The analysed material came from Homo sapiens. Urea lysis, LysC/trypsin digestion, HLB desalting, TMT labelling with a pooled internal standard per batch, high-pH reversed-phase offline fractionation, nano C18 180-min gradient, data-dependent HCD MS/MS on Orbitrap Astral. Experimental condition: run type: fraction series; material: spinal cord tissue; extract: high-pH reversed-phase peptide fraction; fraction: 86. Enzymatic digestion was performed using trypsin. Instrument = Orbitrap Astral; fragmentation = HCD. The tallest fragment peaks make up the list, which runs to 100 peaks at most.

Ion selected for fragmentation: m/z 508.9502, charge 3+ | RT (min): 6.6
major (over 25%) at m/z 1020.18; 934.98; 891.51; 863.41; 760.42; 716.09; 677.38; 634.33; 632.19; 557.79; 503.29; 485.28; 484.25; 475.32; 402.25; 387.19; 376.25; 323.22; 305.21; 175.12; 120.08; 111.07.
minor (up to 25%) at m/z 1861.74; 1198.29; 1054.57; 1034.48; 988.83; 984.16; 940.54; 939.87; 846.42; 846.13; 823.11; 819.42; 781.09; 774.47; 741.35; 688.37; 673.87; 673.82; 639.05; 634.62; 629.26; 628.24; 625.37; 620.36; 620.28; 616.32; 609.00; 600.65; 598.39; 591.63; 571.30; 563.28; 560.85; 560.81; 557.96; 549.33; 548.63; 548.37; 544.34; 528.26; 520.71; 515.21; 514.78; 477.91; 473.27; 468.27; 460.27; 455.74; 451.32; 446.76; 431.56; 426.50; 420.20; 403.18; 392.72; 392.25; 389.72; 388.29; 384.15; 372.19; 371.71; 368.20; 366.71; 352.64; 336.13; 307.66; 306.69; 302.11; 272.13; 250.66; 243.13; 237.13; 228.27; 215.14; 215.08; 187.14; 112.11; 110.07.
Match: (+304.21)-AVSDTLMTINR
Posterior probability: 99%
Formula: C58[13C]7H114N16[15N]2O21S
Precursor error: -0.9 ppm
Matched intensity: 30%
Backbone bonds with an ion: 7 of 10
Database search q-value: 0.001
Protein's organism: Homo sapiens
Residues the ladder does not order: S3-D4, T5-L6, I9-N10
Identified fragments:
  175.12 y1
  272.13 y2-17
  305.21 tag ion
  376.25 b1
  402.25 y3
  475.32 b2
  485.28 y4-18
  503.29 y4
  544.34 b3-18
  616.32 y5-18
  634.33 y5
  677.38 b4
  760.42 b5-18
  891.51 b6